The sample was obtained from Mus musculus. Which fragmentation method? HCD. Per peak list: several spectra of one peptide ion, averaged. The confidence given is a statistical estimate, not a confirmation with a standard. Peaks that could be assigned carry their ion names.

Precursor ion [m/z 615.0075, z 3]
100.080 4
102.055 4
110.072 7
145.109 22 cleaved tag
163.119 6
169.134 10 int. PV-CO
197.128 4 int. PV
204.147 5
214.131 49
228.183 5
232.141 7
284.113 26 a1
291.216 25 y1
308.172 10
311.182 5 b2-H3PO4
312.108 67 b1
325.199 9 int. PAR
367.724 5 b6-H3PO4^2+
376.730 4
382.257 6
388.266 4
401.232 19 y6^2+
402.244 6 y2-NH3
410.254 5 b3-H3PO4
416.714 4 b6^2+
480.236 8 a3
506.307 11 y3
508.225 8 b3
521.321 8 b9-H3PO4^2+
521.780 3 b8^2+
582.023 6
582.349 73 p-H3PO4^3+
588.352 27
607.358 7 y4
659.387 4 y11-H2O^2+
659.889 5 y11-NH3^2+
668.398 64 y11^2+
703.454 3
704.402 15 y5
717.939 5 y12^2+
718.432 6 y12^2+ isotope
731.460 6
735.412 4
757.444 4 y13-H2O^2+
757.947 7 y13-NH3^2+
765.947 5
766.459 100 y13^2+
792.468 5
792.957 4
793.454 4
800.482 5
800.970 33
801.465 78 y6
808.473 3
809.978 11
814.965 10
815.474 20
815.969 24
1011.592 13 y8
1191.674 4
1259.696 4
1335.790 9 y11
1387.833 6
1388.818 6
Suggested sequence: [+144.1021]-S[+79.9663]PVPARPLPPTSQK[+144.1021]
Estimated probability: 99%
Competing matches: -
Mods: an iTRAQ 4-plex tag on the N-terminus, phosphorylation on S1 and an iTRAQ 4-plex tag on K14 | Theoretical neutral mass: 1842.0008 Da | Bond coverage: 9 of 13 | Order not fixed by the main ion series: P4-R6, P7-L8, S12-Q13